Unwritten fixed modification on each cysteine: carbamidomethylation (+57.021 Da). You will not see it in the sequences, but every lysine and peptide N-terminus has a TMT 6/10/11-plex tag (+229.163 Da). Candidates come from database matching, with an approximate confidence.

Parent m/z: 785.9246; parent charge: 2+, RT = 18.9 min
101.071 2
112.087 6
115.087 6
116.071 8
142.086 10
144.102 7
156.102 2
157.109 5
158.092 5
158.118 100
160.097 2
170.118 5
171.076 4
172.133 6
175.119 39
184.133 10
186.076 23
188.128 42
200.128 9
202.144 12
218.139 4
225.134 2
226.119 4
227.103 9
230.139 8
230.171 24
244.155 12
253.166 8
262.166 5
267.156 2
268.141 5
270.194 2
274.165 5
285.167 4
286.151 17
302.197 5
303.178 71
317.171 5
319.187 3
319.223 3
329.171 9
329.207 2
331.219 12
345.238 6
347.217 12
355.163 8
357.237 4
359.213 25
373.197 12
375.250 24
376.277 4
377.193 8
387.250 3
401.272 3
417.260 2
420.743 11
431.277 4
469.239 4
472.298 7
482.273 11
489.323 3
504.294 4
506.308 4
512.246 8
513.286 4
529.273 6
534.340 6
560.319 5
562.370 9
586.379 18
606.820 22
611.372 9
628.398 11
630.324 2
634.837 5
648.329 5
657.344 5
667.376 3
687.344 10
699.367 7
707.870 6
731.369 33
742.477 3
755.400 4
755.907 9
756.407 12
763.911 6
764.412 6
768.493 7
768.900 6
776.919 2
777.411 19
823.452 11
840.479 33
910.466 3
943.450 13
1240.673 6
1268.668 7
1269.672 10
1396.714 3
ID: ELRPDTTPEQR, probability 99%
Modifications: only the fixed ones | Molecular formula: C63[13C]4H112N19[15N]O23 | Bonds covered: 8 of 10 | From protein: Microtubule-associated protein (Map4, A0A0G2JFH2) | Protein's organism: Mus musculus | Observed mass: 1569.835 Da | Residues the ladder does not order: P4-D5, P8-E9
Peak assignments:
ion	m/z
Q immonium	101.071
R-17 immonium	112.087
y1-18	157.109
y1-17	158.092
y1	175.119
cleaved tag	230.171
y2-18	285.167
y2-17	286.151
y2	303.178
a1	331.219
internal PEQ	355.163
b1	359.213
b5^2	420.743
b2	472.298
internal LRPD	482.273
y4-17	512.246
y4	529.273
y10^2	606.820
b3-17	611.372
b3	628.398
y5	630.324
b9^2	634.837
y6	731.369
prec-18^2	776.919
prec-17^2	777.411
b5-17	823.452
b5	840.479
y8	943.450
a9	1240.673
b9	1268.668
b9 13C	1269.672

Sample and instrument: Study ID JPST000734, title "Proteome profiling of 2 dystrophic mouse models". The biological material was derived from Mus musculus. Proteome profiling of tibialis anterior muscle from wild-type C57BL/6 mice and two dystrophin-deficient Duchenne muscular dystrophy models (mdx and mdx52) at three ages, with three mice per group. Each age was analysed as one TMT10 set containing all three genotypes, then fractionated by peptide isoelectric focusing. Protease for the digest: trypsin. The peptide ions were fragmented by HCD; the mass spectrometer was Q Exactive.